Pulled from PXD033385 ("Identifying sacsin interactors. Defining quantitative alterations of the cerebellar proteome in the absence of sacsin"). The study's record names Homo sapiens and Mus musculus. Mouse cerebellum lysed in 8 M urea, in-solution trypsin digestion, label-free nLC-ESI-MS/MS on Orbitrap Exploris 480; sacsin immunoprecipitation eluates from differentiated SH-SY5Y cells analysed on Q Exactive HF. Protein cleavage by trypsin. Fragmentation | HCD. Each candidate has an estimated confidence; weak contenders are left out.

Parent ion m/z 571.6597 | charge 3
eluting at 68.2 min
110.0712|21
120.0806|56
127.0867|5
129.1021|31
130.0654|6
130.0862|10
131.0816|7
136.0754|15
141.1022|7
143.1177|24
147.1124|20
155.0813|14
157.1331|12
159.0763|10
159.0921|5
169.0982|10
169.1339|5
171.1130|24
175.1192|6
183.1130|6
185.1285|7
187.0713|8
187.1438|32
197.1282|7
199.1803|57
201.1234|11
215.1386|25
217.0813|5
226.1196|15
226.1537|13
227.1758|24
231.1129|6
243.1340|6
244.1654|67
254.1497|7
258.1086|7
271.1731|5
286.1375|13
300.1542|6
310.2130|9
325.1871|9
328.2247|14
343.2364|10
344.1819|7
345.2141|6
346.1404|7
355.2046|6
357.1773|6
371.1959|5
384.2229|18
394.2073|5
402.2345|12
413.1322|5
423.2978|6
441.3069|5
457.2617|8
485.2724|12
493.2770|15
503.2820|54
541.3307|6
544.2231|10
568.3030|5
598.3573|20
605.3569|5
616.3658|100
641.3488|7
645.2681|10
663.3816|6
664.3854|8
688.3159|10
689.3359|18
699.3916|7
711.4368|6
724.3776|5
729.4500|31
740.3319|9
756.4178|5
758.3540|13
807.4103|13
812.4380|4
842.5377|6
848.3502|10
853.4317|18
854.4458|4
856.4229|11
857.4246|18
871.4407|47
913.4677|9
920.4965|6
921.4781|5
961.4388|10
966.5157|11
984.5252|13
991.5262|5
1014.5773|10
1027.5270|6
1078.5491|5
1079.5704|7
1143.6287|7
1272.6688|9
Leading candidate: IITLEEGDIILTGTPK
Confidence: 0.50
Other possibilities: IITLEEGDLILTGTPK, probability 0.50
Mass alone cannot separate the I and L versions.
Observed mass: 1711.957 Da
Assigned peaks for the leading candidate: y1 147.1124; y2 244.1654; y3 345.2141; y4 402.2345; y5 503.2820; y6 616.3658; y7 729.4500; y8 842.5377; y10 1014.5773; y11 1143.6287; y12 1272.6688; b2 227.1758; b3 328.2247; b4 441.3069; b6 699.3916; b7 756.4178; b8 871.4407; b9 984.5252; y1-H2O 129.1021; y1-NH3 130.0862; y2-H2O 226.1537; y4-H2O 384.2229; y5-H2O 485.2724; y6-H2O 598.3573; y7-H2O 711.4368; b3-H2O 310.2130; b4-H2O 423.2978; b8-H2O 853.4317; b9-H2O 966.5157; a2 199.1803; internal-TG-CO 131.0816; internal-TG 159.0763; internal-EG 187.0713; internal-IT-CO 187.1438; internal-IT-H2O 197.1282; internal-IT 215.1386; internal-LE 243.1340; internal-GDI 286.1375; internal-TLE 344.1819; internal-TGTP 357.1773